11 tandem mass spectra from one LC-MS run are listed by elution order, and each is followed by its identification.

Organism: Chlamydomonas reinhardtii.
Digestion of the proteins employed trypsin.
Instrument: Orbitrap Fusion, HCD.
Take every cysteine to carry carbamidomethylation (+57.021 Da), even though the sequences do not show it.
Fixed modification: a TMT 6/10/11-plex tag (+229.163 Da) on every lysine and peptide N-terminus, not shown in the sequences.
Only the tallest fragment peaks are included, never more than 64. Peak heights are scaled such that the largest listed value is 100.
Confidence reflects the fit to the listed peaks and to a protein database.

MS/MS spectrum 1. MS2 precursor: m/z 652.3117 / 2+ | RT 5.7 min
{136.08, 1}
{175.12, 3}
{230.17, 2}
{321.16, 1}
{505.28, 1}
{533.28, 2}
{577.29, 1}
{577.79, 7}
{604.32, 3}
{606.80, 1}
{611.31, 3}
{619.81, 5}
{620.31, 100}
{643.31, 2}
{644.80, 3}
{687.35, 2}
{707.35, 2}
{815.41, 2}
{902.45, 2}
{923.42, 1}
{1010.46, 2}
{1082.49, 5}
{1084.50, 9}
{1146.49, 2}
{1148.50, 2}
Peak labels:
175.12,y1 +R
533.28,b3 +SSE
604.32,b4 +A
321.16,y2-17
707.35,y6-64
923.42,y8-64
687.35,b5-64
815.41,b6-64
902.45,b7-64
505.28,a3
620.31,prec-64^2
643.31,prec-18^2
136.08,immonium Y
230.17,intact tag
Candidates, best first:
1. SSEAM(ox)QSYR, 0.90
Monoisotopic mass: 1302.6077 Da | Backbone bonds with an ion: 3 of 8 | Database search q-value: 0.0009 | Protein's organism: Chlamydomonas reinhardtii

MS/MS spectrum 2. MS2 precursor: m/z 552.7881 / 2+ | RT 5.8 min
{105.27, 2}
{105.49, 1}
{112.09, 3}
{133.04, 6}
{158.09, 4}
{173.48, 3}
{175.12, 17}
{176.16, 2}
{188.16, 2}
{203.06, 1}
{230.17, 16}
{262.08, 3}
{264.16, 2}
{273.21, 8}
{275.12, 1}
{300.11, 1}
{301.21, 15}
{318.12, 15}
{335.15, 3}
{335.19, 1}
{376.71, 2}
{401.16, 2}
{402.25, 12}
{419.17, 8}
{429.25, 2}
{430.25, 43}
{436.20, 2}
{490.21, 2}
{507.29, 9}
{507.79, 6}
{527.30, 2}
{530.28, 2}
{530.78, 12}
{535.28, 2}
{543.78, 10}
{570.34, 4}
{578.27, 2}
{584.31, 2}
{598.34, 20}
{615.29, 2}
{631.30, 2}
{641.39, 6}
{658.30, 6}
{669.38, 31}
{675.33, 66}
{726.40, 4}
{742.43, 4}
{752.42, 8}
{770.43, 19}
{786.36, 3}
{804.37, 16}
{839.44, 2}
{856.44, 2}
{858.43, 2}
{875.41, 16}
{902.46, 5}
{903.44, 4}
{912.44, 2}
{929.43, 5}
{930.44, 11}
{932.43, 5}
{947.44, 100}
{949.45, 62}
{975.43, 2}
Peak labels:
175.12,y1 +R
335.15,y2 +C
436.20,y3 +T
578.27,y5 +AA
675.33,y6 +P
804.37,y7 +E
301.21,b1 +A
430.25,b2 +E
527.30,b3 +P
598.34,b4 +A
669.38,b5 +A
770.43,b6 +T
158.09,y1-17
318.12,y2-17
419.17,y3-17
490.21,y4-17
658.30,y6-17
786.36,y7-18
752.42,b6-18
912.44,b7-18
273.21,a1
402.25,a2
570.34,a4
641.39,a5
742.43,a6
543.78,prec-18^2
262.08,internal TC
112.09,immonium R-17
133.04,immonium C(cam)
230.17,intact tag
Candidates, best first:
1. AEPAATCR, 0.99
Monoisotopic mass: 1103.5596 Da | Backbone bonds with an ion: 7 of 7 | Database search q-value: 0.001 | Protein's organism: Chlamydomonas reinhardtii

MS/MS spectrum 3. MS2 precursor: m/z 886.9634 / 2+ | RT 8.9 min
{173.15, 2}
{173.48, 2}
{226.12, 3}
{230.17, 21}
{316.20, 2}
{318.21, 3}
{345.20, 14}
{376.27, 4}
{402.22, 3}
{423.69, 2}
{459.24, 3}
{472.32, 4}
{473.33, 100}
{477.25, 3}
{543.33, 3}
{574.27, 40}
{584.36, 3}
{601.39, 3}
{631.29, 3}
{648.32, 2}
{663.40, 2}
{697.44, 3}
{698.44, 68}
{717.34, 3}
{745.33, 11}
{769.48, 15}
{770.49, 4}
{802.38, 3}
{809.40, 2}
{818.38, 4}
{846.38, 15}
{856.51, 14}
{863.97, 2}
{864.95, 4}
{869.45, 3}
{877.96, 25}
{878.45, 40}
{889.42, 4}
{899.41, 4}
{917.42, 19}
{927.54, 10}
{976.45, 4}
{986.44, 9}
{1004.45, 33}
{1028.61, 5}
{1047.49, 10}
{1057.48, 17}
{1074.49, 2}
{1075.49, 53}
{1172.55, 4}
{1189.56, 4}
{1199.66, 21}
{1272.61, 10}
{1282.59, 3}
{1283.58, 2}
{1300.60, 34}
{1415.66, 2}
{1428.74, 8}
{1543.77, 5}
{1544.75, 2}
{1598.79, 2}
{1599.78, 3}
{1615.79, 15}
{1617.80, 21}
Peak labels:
376.27,y1 +K
473.33,y2 +P
601.39,y3 +Q
698.44,y4 +P
769.48,y5 +A
856.51,y6 +S
927.54,y7 +A
1028.61,y8 +T
1199.66,y10 +GN
1428.74,y13 +GGD
345.20,b1 +D
402.22,b2 +G
459.24,b3 +G
574.27,b4 +D
631.29,b5 +G
745.33,b6 +N
846.38,b7 +T
917.42,b8 +A
1004.45,b9 +S
1075.49,b10 +A
1172.55,b11 +P
1300.60,b12 +Q
584.36,y3-17
899.41,b8-18
986.44,b9-18
1057.48,b10-18
1282.59,b12-18
1283.58,b12-17
717.34,a6
818.38,a7
889.42,a8
976.45,a9
1047.49,a10
1272.61,a12
877.96,prec-18^2
878.45,prec-17^2
226.12,internal PQ
230.17,intact tag
Candidates, best first:
1. DGGDGNTASAPQPK, 0.99
Monoisotopic mass: 1771.9106 Da | Backbone bonds with an ion: 13 of 13 | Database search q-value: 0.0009 | Protein's organism: Chlamydomonas reinhardtii

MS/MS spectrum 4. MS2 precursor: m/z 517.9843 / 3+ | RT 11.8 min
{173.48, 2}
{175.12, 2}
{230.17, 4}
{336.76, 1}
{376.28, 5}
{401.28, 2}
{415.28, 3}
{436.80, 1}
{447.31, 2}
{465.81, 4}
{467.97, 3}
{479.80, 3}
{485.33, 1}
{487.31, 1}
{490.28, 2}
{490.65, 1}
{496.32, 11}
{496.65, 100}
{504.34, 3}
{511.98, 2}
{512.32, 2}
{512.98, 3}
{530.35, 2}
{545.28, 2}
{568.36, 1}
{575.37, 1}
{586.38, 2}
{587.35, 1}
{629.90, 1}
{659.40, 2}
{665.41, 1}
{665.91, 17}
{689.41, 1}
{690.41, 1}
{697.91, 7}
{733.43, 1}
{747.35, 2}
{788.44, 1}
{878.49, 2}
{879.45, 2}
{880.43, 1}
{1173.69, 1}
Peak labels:
376.28,y1 +K
447.31,y2 +A
415.28,b3^2 +KLE
479.80,b4^2 +E
530.35,y3-64
659.40,y4-64
788.44,y5-64
496.65,prec-64^3
511.98,prec-18^3
512.32,prec-17^3
230.17,intact tag
Candidates, best first:
1. KLEEM(ox)AK, 0.90
Monoisotopic mass: 1550.9311 Da | Backbone bonds with an ion: 4 of 6 | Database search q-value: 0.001
Probable second peptide in the scan: IAATM(ox)ENAQK, charge 3, m/z 517.63; its peaks: b3 485.33, y2 504.34, y3 575.37, b4 586.38, y4 689.41

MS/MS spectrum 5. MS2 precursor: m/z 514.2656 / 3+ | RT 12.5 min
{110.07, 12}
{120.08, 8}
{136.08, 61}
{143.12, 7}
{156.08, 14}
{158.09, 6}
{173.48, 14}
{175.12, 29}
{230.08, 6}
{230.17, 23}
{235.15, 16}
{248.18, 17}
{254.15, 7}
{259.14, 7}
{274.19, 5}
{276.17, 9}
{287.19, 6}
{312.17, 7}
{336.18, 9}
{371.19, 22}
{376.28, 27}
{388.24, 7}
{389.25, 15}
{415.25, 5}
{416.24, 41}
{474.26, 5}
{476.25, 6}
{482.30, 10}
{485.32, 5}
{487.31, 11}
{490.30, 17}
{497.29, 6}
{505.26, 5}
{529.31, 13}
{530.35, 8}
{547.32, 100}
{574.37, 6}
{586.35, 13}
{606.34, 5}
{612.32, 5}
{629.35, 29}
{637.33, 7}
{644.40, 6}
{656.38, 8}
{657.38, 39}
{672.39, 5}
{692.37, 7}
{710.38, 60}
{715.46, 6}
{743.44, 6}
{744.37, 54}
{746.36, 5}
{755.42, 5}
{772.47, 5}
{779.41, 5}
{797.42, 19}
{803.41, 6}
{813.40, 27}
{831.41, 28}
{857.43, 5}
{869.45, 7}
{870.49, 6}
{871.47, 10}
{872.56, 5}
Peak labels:
175.12,y1 +R
276.17,y2 +T
389.25,y3 +I
490.30,y4 +T
547.32,y5 +G
710.38,y6 +Y
797.42,y7 +S
287.19,b1 +G
416.24,b2 +E
629.35,b4 +VN
744.37,b5 +D
831.41,b6 +S
158.09,y1-17
259.14,y2-17
529.31,y5-18
692.37,y6-18
779.41,y7-18
497.29,b3-18
612.32,b4-17
813.40,b6-18
388.24,a2
487.31,a3
803.41,a6
230.08,internal ND
136.08,immonium Y
230.17,intact tag
Candidates, best first:
1. GEVNDSYGTITR, 0.99
Monoisotopic mass: 1539.7732 Da | Backbone bonds with an ion: 10 of 11 | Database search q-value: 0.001 | Protein's organism: Chlamydomonas reinhardtii

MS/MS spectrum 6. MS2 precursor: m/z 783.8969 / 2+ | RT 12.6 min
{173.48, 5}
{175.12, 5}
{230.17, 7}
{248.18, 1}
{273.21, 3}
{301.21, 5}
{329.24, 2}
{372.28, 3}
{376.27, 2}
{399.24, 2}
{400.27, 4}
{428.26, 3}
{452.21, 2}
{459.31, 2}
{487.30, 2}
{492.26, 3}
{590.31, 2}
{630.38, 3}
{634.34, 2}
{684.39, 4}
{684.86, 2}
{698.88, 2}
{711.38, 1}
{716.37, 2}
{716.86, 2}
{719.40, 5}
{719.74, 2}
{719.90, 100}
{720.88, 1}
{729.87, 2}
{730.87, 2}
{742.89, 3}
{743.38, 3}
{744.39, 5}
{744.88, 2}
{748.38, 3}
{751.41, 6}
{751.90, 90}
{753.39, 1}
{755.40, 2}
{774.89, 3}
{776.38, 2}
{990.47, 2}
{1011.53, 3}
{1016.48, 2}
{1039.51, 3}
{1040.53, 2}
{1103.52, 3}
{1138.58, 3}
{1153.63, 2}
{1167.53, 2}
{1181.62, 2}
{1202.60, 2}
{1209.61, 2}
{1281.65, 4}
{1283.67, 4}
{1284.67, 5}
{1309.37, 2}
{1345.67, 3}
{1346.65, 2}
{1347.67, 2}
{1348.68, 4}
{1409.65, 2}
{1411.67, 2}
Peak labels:
175.12,y1 +R
492.26,y4 +GLM(ox)
1167.53,y10
301.21,b1 +A
400.27,b2 +V
487.30,b3 +S
634.34,b4 +M(ox)
748.38,b5 +N
428.26,y4-64
755.40,y7-64
1016.48,y9-64
684.39,b5-64
1011.53,b8-64
1181.62,b10-64
273.21,a1
372.28,a2
459.31,a3
751.90,prec-64^2
774.89,prec-18^2
230.17,intact tag
Candidates, best first:
1. AVSM(ox)NPTEGLM(ox)R, 0.90
Monoisotopic mass: 1565.7745 Da | Backbone bonds with an ion: 7 of 11 | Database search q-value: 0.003

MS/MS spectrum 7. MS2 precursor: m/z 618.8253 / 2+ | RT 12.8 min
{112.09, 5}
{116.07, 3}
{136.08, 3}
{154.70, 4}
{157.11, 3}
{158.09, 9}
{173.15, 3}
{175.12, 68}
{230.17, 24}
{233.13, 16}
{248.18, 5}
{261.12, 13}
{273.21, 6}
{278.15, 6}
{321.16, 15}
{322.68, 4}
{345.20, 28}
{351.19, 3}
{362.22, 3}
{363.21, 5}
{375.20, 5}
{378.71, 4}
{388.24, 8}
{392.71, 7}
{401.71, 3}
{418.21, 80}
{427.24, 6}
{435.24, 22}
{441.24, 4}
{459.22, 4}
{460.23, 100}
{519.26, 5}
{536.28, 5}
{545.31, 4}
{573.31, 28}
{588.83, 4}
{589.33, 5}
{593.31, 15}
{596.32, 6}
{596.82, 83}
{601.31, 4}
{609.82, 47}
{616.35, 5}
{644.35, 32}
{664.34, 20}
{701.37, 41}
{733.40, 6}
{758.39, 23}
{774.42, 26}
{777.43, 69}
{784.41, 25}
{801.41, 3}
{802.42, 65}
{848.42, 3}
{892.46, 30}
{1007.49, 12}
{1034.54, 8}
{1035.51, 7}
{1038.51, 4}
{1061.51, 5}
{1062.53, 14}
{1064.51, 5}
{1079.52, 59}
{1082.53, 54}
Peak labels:
175.12,y1 +R
435.24,y3 +PY
536.28,y4 +T
593.31,y5 +G
664.34,y6 +A
777.43,y7 +L
892.46,y8 +D
345.20,b1 +D
460.23,b2 +D
573.31,b3 +L
644.35,b4 +A
701.37,b5 +G
802.42,b6 +T
1062.53,b8 +PY
157.11,y1-18
158.09,y1-17
321.16,y2-17
418.21,y3-17
519.26,y4-17
784.41,b6-18
545.31,a3
616.35,a4
774.42,a6
1034.54,a8
609.82,prec-18^2
233.13,internal PY-28
261.12,internal PY
112.09,immonium R-17
136.08,immonium Y
230.17,intact tag
Candidates, best first:
1. DDLAGTPYR, 0.99
Monoisotopic mass: 1235.6349 Da | Backbone bonds with an ion: 7 of 8 | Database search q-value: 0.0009

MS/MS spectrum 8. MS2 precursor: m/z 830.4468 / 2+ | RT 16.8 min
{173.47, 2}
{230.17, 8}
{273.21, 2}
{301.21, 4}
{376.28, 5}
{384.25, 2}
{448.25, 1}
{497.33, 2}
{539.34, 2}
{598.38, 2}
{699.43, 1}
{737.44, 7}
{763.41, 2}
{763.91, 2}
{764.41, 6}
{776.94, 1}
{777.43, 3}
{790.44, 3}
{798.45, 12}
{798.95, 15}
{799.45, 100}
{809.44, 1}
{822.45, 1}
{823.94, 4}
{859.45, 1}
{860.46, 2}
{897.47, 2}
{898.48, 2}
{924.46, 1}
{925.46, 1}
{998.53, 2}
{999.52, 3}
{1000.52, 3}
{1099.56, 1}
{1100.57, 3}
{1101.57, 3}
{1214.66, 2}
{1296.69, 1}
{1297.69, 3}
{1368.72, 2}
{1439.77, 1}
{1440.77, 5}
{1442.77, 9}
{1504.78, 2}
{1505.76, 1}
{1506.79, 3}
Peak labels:
376.28,y1 +K
539.34,y2 +Y
737.44,y4 +PT
897.47,y5 +C
998.53,y6 +T
1099.56,y7 +T
301.21,b1 +A
448.25,b2 +M(ox)
384.25,b2-64
497.33,b3-64
598.38,b4-64
699.43,b5-64
859.45,b6-64
273.21,a1
798.45,prec-64^2
230.17,intact tag
798.95,prec-64^2 M+1
898.48,y5 M+1
Candidates, best first:
1. AM(ox)LTTCPTYK, 0.90
Monoisotopic mass: 1658.8777 Da | Backbone bonds with an ion: 8 of 9 | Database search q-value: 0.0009 | Protein's organism: Chlamydomonas reinhardtii

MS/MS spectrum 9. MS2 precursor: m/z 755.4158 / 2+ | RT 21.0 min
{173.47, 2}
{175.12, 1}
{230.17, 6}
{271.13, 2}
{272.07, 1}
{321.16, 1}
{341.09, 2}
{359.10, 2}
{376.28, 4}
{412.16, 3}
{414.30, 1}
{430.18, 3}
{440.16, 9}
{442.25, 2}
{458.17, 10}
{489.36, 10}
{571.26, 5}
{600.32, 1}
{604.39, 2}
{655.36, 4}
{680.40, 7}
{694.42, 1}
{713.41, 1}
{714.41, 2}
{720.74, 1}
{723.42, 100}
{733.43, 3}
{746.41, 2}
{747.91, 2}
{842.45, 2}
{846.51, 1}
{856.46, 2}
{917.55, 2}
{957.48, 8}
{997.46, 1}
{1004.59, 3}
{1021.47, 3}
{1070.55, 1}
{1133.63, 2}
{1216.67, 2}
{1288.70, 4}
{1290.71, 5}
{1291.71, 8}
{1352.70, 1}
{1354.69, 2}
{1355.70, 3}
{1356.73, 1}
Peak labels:
376.28,y1 +K
489.36,y2 +L
604.39,y3 +D
733.43,y4 +E
846.51,y5 +L
917.55,y6 +A
1004.59,y7 +S
1133.63,y8 +E
1021.47,b7
442.25,b2-64
600.32,b4-64
713.41,b5-64
842.45,b6-64
957.48,b7-64
1070.55,b8-64
723.42,prec-64^2
746.41,prec-18^2
230.17,intact tag
Candidates, best first:
1. M(ox)ESALEDLK, 0.90
Monoisotopic mass: 1508.8162 Da | Backbone bonds with an ion: 8 of 8 | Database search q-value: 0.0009 | Protein's organism: Chlamydomonas reinhardtii

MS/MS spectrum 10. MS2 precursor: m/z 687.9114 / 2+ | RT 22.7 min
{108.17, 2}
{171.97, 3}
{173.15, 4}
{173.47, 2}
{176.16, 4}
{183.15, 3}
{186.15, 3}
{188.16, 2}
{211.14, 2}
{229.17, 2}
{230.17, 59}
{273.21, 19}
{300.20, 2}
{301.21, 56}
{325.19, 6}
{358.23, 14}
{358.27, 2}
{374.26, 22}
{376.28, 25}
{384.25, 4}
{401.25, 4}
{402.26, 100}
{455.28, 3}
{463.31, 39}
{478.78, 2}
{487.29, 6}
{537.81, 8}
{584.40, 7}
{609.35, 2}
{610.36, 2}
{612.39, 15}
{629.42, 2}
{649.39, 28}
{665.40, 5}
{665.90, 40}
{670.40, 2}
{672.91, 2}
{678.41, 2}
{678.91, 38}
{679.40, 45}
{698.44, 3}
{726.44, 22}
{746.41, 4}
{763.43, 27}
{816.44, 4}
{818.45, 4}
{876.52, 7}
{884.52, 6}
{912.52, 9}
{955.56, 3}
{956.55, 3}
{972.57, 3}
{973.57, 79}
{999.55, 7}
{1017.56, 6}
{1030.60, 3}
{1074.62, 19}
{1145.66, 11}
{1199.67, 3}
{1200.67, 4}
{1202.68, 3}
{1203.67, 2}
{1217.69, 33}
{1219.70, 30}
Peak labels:
376.28,y1 +K
463.31,y2 +S
649.39,y3 +W
763.43,y4 +N
876.52,y5 +L
973.57,y6 +P
487.29,y6^2
1074.62,y7 +T
537.81,y7^2
301.21,b1 +A
402.26,b2 +T
612.39,b4 +PL
726.44,b5 +N
912.52,b6 +W
999.55,b7 +S
358.27,y1-18
746.41,y4-17
955.56,y6-18
956.55,y6-17
478.78,y6-17^2
384.25,b2-18
273.21,a1
374.26,a2
584.40,a4
698.44,a5
884.52,a6
678.91,prec-18^2
679.40,prec-17^2
183.15,internal PL-28
211.14,internal PL
325.19,internal PLN
230.17,intact tag
Candidates, best first:
1. ATPLNWSK, 0.99
Monoisotopic mass: 1373.8073 Da | Backbone bonds with an ion: 7 of 7 | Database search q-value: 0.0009

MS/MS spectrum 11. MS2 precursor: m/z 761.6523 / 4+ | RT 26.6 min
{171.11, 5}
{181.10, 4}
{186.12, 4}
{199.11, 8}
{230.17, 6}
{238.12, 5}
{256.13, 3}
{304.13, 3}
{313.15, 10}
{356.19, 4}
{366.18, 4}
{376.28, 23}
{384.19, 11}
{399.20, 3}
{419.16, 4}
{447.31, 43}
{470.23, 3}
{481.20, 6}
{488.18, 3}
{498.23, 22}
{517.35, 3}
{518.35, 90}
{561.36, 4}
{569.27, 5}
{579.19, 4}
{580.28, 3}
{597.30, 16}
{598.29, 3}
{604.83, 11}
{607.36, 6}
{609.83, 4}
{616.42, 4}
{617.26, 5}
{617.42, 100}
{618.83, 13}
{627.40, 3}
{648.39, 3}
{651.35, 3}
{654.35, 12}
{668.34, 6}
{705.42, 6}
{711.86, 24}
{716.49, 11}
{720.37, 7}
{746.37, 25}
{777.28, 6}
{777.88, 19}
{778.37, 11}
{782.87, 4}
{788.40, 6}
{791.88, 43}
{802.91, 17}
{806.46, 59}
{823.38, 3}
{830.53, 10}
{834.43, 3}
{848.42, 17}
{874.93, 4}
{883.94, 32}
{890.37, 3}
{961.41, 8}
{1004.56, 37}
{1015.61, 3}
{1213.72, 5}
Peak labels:
376.28,y1 +K
447.31,y2 +A
518.35,y3 +A
617.42,y4 +V
716.49,y5 +V
830.53,y6 +N
1015.61,y9 +GGA
1213.72,y11 +PT
607.36,y11^2
561.36,b3 +IAF
648.39,b4 +S
705.42,b5 +G
806.46,b6 +T
171.11,internal VA
181.10,internal TP-18
199.11,internal TP
238.12,internal GTP-18
256.13,internal GTP
313.15,internal PTGG
384.19,internal PTGGA
498.23,internal PTGGAN
230.17,intact tag
Candidates, best first:
1. IAFSGTPM(ox)SYADCIAPTGGANVVAAK, 0.90
Monoisotopic mass: 3042.5560 Da | Backbone bonds with an ion: 12 of 25 | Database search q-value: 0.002